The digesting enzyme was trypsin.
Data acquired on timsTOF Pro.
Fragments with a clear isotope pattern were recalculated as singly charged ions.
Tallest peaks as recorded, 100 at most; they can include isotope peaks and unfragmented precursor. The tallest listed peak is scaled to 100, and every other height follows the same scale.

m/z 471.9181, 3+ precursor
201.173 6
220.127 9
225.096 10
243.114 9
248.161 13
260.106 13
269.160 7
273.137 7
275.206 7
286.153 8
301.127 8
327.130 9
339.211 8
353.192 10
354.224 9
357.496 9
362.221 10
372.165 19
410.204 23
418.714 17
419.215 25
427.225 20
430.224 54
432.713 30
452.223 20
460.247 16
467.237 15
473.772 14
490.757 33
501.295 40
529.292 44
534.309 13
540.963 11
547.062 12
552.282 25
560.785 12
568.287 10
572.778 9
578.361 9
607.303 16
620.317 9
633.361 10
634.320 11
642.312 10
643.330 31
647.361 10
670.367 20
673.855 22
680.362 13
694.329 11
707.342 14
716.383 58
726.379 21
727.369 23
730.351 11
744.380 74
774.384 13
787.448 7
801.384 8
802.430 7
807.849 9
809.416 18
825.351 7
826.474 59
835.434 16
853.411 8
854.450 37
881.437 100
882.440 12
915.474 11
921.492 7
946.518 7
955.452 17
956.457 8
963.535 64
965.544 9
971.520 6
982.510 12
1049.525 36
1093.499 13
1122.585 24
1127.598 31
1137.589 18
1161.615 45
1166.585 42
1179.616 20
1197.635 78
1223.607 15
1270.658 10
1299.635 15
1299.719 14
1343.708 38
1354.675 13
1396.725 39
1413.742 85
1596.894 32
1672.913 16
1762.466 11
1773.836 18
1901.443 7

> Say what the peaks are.
248.161 [y2+ +TK]; 670.367 [y5+ +HVW]; 572.778 [y9++]; 430.224 [b3+ +RLC[+57.0215]]; 529.292 [b4+ +V]; 643.330 [b5+ +N]; 744.380 [b6+ +T]; 881.437 [b7+ +H]; 490.757 [b8++ +V]; 1166.585 [b9+ +W]; 634.320 [b10++ +T]; 620.317 [y10-H2O++]; 726.379 [b6-H2O+]; 432.713 [b7-NH3++]; 501.295 [a4+]; 716.383 [a6+]; 1413.742 [prec+]; 452.223 [VNTH internal]; 882.440 [b7+ 13C]

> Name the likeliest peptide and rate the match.
1. RLC[+57.0215]VNTHVWTK (prob. 0.99)

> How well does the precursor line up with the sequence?
A theoretical m/z of 471.9188 puts the error at -1.6 ppm.

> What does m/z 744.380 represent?
The ion b6+ accounts for m/z 744.380: the first 6 residues (RLCVNT), charge 1+.

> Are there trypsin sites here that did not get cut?
Number missed: 1, directly after R1.

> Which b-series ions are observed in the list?
b3, b4, b5, b6, b7, b8, b9 and b10.